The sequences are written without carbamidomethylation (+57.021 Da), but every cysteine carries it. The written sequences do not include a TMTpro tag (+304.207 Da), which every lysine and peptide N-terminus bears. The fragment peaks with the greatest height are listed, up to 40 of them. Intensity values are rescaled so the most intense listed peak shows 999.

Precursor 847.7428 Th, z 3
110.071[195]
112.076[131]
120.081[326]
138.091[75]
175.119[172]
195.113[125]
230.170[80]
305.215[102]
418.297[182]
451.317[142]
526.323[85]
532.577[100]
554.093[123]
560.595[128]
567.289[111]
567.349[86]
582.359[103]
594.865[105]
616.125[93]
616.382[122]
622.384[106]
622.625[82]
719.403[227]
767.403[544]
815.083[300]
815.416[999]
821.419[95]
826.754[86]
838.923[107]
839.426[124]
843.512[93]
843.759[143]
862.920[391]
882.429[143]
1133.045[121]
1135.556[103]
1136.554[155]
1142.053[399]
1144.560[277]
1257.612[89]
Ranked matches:
1. IWDANGS[Phospho]RDFLDSLGFSTR [probable]
PTMs: phosphorylation on S7; Theoretical neutral mass: 2540.2022 Da; Precursor error: +1.7 ppm; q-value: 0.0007; Protein match: Thymidylate synthase (TYMS, P04818); Position in protein: 108-126; Measured neutral mass: 2540.207 Da; Order not shown by the fragments: W2-D3, A4-R8, D9-L11, S13-L14, G15-T18
What each peak is: y(1) +R (175.119), y(5) (567.289), y(7) +SL (767.403), y(8) +D (882.429), y(11) +DFL (1257.612), b(1) +I (418.297), b(3) +WD (719.403), y(16)-H3PO4^2 (862.920), b(12)-H3PO4^2 (838.923), precursor-H3PO4^3 (815.083), immonium F (120.081), intact tag (305.215), b(12)-H3PO4^2+i (839.426)

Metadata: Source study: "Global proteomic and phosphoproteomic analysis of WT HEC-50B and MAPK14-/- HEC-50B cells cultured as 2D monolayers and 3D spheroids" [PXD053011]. The sample originates from Homo sapiens. The sample: strain: HEC-50B; material: cells; time: 12 days culture; extract: phosphopeptides (Fe-NTA enrichment); mixed conditions: wild type and MAPK14 knockout, 2D monolayer and 3D spheroid; fraction: 1. Proteolysis was carried out with trypsin. How were the spectra acquired? On Orbitrap Exploris 480, using HCD.